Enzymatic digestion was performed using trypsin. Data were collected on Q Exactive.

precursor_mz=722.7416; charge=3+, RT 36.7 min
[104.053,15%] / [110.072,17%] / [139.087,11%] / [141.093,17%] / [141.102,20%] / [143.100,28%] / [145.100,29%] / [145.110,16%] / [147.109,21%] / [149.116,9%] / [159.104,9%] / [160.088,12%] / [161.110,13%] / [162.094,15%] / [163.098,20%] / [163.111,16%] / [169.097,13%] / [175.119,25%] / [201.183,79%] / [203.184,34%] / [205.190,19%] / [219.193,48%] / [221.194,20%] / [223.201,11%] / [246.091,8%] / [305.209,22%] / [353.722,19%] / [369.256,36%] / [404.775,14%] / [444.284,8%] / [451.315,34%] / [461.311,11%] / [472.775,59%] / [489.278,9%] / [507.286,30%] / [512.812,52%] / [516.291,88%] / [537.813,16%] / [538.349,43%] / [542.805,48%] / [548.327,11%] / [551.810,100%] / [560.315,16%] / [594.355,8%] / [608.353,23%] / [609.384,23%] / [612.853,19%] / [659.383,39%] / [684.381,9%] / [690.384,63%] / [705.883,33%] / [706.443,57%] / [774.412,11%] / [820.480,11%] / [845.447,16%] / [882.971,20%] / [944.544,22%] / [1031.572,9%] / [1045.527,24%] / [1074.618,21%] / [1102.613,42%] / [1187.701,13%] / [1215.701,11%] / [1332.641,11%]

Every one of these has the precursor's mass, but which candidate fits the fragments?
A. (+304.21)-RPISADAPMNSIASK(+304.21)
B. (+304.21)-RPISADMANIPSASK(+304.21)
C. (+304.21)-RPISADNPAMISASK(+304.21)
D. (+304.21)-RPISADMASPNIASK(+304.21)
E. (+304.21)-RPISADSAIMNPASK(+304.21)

(+304.21)-RPISADSAIMNPASK(+304.21), labeled E.

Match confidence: very strong
What each peak is: 104.053 is imm M | 353.722 is y(4)++ | 451.315 is y(1) | 461.311 is b(1) | 472.775 is b(6)++ | 507.286 is b(7)-H2O++ | 516.291 is b(7)++ | 538.349 is y(2) | 542.805 is b(8)-H2O++ | 551.810 is b(8)++ | 608.353 is b(9)++ | 609.384 is y(3) | 706.443 is y(4) | 820.480 is y(5) | 944.544 is b(6) | 1031.572 is b(7) | 1074.618 is a(8) | 1102.613 is b(8) | 1187.701 is a(9) | 1215.701 is b(9)